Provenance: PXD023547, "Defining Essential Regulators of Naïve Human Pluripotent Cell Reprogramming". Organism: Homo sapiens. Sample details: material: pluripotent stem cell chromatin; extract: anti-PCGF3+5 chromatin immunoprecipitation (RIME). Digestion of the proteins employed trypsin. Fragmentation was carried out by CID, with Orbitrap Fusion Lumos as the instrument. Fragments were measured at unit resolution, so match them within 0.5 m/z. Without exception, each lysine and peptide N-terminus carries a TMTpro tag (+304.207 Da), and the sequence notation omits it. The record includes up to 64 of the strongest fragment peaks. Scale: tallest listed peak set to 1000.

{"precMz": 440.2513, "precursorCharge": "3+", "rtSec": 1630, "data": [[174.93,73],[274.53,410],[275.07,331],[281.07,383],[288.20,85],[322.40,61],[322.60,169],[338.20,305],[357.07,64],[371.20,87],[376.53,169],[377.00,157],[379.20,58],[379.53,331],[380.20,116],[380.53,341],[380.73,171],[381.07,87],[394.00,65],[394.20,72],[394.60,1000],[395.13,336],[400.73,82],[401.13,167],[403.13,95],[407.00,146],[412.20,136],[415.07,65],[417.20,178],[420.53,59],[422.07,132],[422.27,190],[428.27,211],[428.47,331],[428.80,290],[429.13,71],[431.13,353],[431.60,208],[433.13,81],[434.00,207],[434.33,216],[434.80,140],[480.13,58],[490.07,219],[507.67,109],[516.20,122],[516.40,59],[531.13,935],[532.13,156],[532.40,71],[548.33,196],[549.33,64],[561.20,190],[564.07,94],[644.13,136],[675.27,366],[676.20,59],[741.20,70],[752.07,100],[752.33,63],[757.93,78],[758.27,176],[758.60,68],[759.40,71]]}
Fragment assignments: 174.93 (y1+), 288.20 (y2+), 322.60 (y5++), 338.20 (b4++), 379.53 (y6++), 394.60 (b5++), 415.07 (y7++), 417.20 (y3+), 433.13 (b1+), 434.33 (precursor-H2O+++), 516.20 (b7++), 531.13 (y4+), 532.13 (y4+ isotope), 561.20 (b3+), 675.27 (b4+), 676.20 (b4+ isotope), 758.27 (y6+)
Candidate: QGANINEIR [0.99]
Elemental formula: C49[13C]7H96N16[15N]2O18 | Theoretical neutral mass: 1317.7326 Da | Mass error: -0.4 ppm | Intensity explained: 39% | Protein: Poly(rC)-binding protein 1 (PCBP1, Q15365) | Location: 298-306 | Protein's organism: Homo sapiens | Residues the ladder does not order: none